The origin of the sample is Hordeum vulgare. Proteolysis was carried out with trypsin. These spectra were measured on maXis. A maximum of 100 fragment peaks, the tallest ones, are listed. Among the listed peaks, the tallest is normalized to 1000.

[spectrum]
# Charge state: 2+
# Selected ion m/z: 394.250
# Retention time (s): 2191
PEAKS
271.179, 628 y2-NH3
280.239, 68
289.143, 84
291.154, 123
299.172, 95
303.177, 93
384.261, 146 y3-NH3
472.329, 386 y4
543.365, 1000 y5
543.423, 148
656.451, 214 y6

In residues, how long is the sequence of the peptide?
7 residues long.

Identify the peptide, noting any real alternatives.
MLAAILR
ID confidence: very high
Not ruled out: none in contention

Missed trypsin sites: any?
None present.

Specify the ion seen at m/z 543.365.
m/z 543.365 is assigned as y5, that is, the last 5 residues (AAILR), charge 1+.

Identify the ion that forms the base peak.
The m/z 543.365 peak is y5, meaning the last 5 residues (AAILR), charge 1+.

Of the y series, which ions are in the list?
y4, y5 and y6.